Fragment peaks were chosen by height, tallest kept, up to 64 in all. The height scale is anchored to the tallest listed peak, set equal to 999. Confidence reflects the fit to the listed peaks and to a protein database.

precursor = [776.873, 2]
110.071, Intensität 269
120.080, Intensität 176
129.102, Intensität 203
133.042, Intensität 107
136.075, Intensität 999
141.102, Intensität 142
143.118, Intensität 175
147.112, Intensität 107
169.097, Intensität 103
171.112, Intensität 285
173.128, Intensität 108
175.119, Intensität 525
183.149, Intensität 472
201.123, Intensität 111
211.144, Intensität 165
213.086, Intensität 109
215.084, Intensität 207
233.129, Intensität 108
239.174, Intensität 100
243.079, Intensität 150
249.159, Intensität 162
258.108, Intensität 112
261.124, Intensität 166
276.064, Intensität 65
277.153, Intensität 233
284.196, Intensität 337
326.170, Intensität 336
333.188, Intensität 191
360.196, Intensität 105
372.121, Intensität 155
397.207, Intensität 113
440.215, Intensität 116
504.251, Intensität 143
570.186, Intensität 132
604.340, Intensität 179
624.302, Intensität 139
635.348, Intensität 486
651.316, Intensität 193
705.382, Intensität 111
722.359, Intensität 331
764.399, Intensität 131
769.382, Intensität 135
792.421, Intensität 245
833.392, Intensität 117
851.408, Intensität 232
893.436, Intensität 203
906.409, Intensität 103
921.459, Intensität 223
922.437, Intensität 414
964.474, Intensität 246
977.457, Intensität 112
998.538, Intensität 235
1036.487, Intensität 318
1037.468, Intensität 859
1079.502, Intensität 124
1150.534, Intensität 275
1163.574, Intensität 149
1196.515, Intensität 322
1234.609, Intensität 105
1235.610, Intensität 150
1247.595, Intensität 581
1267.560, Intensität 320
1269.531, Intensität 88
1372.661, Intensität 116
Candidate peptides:
#1 AAYPIDAEAFGSGQR (prob. 99%)
Share of listed intensity explained: 39%
Bonds covered: 10 of 14
Source protein: RRM domain-containing protein (PANT1444_LOCUS9692, A0A7S0EJT3)
Position in protein: 88-102
Protein's organism: Phaeocystis antarctica
Neutral mass: 1551.731 Da
Order taken from the database: A1-Y3, G11-S12, G13-Q14
Fragment annotation:
110.071, Intensität 269 n/a
120.080, Intensität 176 immonium F
129.102, Intensität 203 n/a
133.042, Intensität 107 n/a
136.075, Intensität 999 immonium Y
141.102, Intensität 142 n/a
143.118, Intensität 175 n/a
147.112, Intensität 107 n/a
169.097, Intensität 103 n/a
171.112, Intensität 285 n/a
173.128, Intensität 108 n/a
175.119, Intensität 525 y1
183.149, Intensität 472 n/a
201.123, Intensität 111 n/a
211.144, Intensität 165 n/a
213.086, Intensität 109 n/a
215.084, Intensität 207 n/a
233.129, Intensität 108 n/a
239.174, Intensität 100 n/a
243.079, Intensität 150 n/a
249.159, Intensität 162 n/a
258.108, Intensität 112 n/a
261.124, Intensität 166 n/a
276.064, Intensität 65 n/a
277.153, Intensität 233 n/a
284.196, Intensität 337 n/a
326.170, Intensität 336 PID internal
333.188, Intensität 191 n/a
360.196, Intensität 105 y3
372.121, Intensität 155 n/a
397.207, Intensität 113 PIDA internal
440.215, Intensität 116 n/a
504.251, Intensität 143 y5
570.186, Intensität 132 n/a
604.340, Intensität 179 n/a
624.302, Intensität 139 y12^2
635.348, Intensität 486 n/a
651.316, Intensität 193 y6
705.382, Intensität 111 n/a
722.359, Intensität 331 y7
764.399, Intensität 131 n/a
769.382, Intensität 135 n/a
792.421, Intensität 245 n/a
833.392, Intensität 117 y8-18
851.408, Intensität 232 y8
893.436, Intensität 203 n/a
906.409, Intensität 103 n/a
921.459, Intensität 223 n/a
922.437, Intensität 414 y9
964.474, Intensität 246 n/a
977.457, Intensität 112 n/a
998.538, Intensität 235 n/a
1036.487, Intensität 318 n/a
1037.468, Intensität 859 y10
1079.502, Intensität 124 n/a
1150.534, Intensität 275 y11
1163.574, Intensität 149 n/a
1196.515, Intensität 322 n/a
1234.609, Intensität 105 n/a
1235.610, Intensität 150 n/a
1247.595, Intensität 581 y12
1267.560, Intensität 320 n/a
1269.531, Intensität 88 n/a
1372.661, Intensität 116 n/a
Another precursor seems to contribute: GLLAC[Carbamidomethyl]DESTGTIGTR/2 at m/z 775.88, with 171.11 = b2 | 284.20 = b3 | 333.19 = y3 | 604.34 = y6 | 705.38 = y7 | 792.42 = y8 | 921.46 = y9 | 1036.49 = y10 | 1196.52 = y11 | 1267.56 = y12

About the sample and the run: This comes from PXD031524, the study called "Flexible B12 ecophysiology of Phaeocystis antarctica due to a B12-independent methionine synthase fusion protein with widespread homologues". Source organism: Phaeocystis antarctica. The protein sample was treated with trypsin for digestion. MS/MS acquired on Q Exactive.